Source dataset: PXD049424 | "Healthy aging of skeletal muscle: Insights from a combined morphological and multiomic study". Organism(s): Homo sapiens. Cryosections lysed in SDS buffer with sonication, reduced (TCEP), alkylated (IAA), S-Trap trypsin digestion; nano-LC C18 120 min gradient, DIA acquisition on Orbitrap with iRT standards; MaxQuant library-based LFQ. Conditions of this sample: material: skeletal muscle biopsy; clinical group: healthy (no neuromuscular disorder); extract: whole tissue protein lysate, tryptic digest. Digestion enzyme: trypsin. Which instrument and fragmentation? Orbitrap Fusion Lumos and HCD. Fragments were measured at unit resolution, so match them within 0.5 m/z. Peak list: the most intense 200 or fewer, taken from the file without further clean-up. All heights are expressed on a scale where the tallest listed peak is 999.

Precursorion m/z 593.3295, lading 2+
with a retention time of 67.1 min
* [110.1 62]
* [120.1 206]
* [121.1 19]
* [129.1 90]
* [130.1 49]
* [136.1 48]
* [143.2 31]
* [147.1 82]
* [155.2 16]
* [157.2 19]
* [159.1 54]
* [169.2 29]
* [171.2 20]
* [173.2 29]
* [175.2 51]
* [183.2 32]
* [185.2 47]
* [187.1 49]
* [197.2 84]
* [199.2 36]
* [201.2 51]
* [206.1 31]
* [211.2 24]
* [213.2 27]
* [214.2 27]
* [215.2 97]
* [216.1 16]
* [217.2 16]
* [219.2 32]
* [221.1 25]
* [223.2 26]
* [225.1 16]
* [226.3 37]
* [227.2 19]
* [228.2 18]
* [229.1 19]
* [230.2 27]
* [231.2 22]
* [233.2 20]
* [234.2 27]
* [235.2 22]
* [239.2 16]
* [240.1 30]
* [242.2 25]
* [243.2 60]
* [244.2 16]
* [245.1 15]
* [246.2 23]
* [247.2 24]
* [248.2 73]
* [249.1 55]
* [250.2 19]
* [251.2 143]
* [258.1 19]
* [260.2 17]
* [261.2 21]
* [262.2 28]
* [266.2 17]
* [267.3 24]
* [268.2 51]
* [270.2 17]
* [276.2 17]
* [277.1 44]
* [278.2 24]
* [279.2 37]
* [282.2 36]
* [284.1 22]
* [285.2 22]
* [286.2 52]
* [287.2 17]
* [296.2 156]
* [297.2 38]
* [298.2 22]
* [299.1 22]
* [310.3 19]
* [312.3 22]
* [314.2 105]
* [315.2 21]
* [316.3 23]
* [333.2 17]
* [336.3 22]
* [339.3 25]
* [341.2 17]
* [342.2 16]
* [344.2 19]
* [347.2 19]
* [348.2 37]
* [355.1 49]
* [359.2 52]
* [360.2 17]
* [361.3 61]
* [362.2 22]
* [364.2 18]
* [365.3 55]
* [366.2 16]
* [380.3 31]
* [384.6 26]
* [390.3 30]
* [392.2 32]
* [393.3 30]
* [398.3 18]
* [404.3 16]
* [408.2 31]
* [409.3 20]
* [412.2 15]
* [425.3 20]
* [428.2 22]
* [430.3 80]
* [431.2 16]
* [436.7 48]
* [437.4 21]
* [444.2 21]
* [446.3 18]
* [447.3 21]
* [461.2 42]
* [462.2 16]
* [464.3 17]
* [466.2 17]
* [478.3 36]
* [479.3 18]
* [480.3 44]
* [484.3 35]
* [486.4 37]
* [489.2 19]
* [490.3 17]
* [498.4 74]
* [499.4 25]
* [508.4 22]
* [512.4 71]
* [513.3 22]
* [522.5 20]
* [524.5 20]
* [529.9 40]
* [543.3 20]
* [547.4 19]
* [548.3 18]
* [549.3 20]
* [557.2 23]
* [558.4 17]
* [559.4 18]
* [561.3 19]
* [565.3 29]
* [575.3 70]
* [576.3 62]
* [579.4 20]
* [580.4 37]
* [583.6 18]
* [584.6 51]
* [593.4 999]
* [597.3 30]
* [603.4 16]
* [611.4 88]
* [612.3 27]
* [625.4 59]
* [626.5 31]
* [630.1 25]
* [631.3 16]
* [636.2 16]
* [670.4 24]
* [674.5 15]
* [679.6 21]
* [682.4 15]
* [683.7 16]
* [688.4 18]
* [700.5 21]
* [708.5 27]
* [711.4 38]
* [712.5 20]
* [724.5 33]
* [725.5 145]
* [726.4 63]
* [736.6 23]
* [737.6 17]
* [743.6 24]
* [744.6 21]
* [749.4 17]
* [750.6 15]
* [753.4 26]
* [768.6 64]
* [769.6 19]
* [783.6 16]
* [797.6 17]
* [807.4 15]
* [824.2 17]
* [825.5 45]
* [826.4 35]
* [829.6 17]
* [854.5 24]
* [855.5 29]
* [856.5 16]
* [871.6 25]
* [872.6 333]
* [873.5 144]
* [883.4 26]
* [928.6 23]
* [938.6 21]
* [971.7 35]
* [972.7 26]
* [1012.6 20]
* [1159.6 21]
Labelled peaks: 110.1 [immonium H], 120.1 [immonium F], 129.1 [y1-H2O], 147.1 [y1], 187.1 [a2], 197.2 [b2-H2O], 215.2 [b2], 230.2 [y2-H2O], 248.2 [y2], 286.2 [a3], 296.2 [b3-H2O], 314.2 [b3], 361.3 [y3], 362.2 [y3 isotope], 461.2 [b4], 462.2 [b4 isotope], 480.3 [y4-H2O], 486.4 [y8 2+], 498.4 [y4], 499.4 [y4 isotope], 529.9 [y9 2+], 575.3 [b5], 584.6 [prec-H2O 2+], 611.4 [y5], 612.3 [y5 isotope], 688.4 [b6], 708.5 [y6-NH3], 725.5 [y6], 726.4 [y6 isotope], 825.5 [b7], 854.5 [y7-H2O], 855.5 [y7-NH3], 856.5 [y7-NH3 isotope], 872.6 [y7], 873.5 [y7 isotope], 938.6 [b8], 971.7 [y8], 972.7 [y8 isotope]
ID: [Formyl]-VSVFNLHITK
Probability correct: 90%
Modified residues: formylation on the N-terminus
Calculated monoisotopic mass: 1184.6554 Da
Mass error: -9.2 ppm
Intensity explained: 33%
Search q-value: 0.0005
Source protein: Titin (TTN, Q8WZ42)
Position in protein: 5934-5943
Organism: Homo sapiens